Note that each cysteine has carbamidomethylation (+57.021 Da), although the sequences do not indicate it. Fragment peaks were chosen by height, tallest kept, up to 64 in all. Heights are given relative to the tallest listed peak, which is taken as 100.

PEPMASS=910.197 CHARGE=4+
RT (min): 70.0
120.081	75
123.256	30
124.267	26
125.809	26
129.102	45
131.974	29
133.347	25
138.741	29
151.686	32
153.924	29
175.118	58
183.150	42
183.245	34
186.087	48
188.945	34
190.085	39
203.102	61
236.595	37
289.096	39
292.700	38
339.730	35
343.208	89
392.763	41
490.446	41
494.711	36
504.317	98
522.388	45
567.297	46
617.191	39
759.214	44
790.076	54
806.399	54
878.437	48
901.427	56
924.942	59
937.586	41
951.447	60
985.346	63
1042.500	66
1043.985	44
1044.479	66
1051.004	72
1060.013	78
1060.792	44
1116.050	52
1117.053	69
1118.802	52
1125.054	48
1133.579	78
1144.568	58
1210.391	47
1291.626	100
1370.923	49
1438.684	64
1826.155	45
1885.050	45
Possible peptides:
#1 TTVFVKDLNDFATVNATYEAFFTEHNATFPAR - 60%
Observed mass: 3636.759 Da
Fragment matches:
mz,ion
120.081,imm F
175.118,y1
203.102,b2
343.208,y3
567.297,b10 2+
951.447,y16 2+
1042.500,y9
1043.985,y18 2+
1044.479,y18 2+ isotope
1133.579,b10

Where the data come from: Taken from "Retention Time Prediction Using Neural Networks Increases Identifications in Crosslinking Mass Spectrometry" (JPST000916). Sample from Escherichia coli. Protease used: trypsin. Acquisition was done on Q Exactive.